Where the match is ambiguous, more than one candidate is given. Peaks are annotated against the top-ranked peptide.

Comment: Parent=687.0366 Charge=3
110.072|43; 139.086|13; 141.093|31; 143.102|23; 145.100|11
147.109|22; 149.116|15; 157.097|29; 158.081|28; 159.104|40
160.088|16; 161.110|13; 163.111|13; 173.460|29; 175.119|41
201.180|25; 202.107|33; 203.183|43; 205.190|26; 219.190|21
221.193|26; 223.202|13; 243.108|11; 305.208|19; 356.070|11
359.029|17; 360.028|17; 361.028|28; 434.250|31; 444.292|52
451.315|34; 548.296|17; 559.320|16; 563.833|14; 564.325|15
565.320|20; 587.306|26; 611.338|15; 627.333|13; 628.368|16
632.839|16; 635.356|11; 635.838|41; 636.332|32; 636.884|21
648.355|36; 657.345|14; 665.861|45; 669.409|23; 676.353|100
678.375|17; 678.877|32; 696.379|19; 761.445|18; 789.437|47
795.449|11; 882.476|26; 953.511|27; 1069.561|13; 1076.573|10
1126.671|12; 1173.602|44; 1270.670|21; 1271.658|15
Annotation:
Imm-H 110.072
y1 175.119
internal-GGQ 243.108
b1 434.250
y4 444.292
b3 548.296
y5 559.320
y11(2+) 587.306
y12-NH3(2+) 627.333
b10(2+) 632.839
y12(2+) 635.838
b4 676.353
y6-H2O 678.375
y6 696.379
a5 761.445
b5 789.437
y7 795.449
y8 882.476
y10 1076.573
y11 1173.602
y12 1270.670
Candidate: [iTRAQ8plex]-EGGQLPPGHSVHDGVLR (99%)
Elemental formula: C82[13C]7H143N28[15N]O27
Monoisotopic mass: 2058.0913 Da
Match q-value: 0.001
Precursor neutral mass: 2058.088 Da
Residues whose order the peaks leave open: G8-H9, G14-L16

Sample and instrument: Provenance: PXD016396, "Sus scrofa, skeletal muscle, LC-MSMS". The origin of the sample is Sus scrofa domesticus. Sample conditions: run type: fraction series; strain: Duroc x Landrace x Large White crossbred; material: longissimus dorsi skeletal muscle; multiplexed diets: control (1.31% lysine), lysine deficiency (0.83% lysine), lysine rescue, pooled reference; fraction: 12. Protease used: trypsin. The mass spectrometer used was Orbitrap Fusion, with HCD as the fragmentation method.